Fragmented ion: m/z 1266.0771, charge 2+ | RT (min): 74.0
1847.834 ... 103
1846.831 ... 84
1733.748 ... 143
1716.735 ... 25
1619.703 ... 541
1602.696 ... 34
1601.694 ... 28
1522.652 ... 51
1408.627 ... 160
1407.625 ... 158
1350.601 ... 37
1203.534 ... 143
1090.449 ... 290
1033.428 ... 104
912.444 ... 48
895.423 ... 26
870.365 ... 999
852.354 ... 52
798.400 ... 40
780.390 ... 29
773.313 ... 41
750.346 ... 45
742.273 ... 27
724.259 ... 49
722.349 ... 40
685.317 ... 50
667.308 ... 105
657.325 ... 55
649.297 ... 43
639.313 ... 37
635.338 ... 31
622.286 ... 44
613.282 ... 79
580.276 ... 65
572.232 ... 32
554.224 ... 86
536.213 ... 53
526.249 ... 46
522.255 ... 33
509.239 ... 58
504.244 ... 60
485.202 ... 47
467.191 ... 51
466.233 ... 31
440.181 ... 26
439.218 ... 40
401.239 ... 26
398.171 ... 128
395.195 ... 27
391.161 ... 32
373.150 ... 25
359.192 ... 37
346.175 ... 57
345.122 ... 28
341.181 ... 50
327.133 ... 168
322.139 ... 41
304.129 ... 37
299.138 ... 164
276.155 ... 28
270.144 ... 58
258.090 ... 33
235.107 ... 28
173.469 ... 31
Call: YYASSILNPDGFLGYPC(cam)SSYEK
How sure: 99%
Mods: carbamidomethylation on C17 | Elemental formula: C116H163N25O37S | Precursor error: +1.3 ppm | Share of listed intensity explained: 83% | Backbone bonds with an ion: 19 of 21
Fragment assignments:
  276.155 y2 +EK
  439.218 y3 +Y
  526.249 y4 +S
  613.282 y5 +S
  773.313 y6 +C(cam)
  870.365 y7 +P
  1033.428 y8 +Y
  1090.449 y9 +G
  1203.534 y10 +L
  1350.601 y11 +F
  1407.625 y12 +G
  1522.652 y13 +D
  1619.703 y14 +P
  1733.748 y15 +N
  1846.831 y16 +L
  327.133 b2 +YY
  398.171 b3 +A
  485.202 b4 +S
  572.232 b5 +S
  685.317 b6 +I
  798.400 b7 +L
  912.444 b8 +N
  852.354 y7-H2O
  1601.694 y14-H2O
  467.191 b4-H2O
  554.224 b5-H2O
  667.308 b6-H2O
  780.390 b7-H2O
  895.423 b8-NH3
  299.138 a2
  657.325 a6
  235.107 YA internal
  258.090 PC(cam) internal
  304.129 YAS-H2O internal
  322.139 YAS internal
  345.122 PC(cam)S internal
  359.192 ASSI internal
  401.239 SSIL internal
  724.259 PC(cam)SSYE internal
  1408.627 y12 M+1
  1602.696 y14-H2O M+1
  1847.834 y16 M+1

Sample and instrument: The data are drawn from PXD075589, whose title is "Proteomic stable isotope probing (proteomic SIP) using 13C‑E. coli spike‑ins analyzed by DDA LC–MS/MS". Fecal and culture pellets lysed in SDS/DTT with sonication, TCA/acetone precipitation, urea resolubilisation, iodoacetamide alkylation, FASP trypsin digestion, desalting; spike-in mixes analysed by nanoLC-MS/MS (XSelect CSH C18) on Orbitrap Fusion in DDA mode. The proteins were cleaved with trypsin. Instrument: Orbitrap Fusion (fragmentation by HCD).